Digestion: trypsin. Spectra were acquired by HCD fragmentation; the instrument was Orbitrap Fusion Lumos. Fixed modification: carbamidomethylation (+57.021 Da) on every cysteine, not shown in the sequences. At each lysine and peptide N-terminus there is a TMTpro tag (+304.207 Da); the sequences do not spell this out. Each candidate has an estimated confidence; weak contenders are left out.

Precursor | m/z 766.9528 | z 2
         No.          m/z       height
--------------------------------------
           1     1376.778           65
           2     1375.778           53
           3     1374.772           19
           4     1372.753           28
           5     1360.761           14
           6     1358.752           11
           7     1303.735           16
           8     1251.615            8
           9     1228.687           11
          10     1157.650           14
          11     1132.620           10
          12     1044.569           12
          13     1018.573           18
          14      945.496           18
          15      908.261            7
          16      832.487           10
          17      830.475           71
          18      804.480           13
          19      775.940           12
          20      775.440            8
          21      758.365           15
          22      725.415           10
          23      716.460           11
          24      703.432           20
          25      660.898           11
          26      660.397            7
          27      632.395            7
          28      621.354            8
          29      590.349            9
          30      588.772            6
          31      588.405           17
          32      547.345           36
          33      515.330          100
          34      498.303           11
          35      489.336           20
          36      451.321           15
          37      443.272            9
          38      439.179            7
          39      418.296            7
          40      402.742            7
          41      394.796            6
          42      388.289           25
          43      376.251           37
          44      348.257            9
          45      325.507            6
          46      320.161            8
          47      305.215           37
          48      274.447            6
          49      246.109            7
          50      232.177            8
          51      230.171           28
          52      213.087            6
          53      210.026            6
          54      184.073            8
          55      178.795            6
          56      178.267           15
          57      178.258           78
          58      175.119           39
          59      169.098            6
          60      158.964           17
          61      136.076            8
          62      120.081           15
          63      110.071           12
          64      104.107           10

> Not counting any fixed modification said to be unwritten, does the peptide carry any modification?
No, there is none to report.

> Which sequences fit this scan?
AIVDTVDNLLR
Probability: 99%

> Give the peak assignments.
175.119 y1
515.330 y4
830.475 y7
945.496 y8
1044.569 y9
1157.650 y10
376.251 b1
489.336 b2
588.405 b3
703.432 b4
804.480 b5
1018.573 b7
1132.620 b8
498.303 y4-NH3
348.257 a1
305.215 tag ion

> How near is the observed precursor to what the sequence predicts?
The m/z should be 766.9520 in theory, so the error is +1.0 ppm.

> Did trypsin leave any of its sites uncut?
Zero missed sites.

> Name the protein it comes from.
Adhesion G protein-coupled receptor L2 (Adgrl2, Q8JZZ7), residues 612 to 622.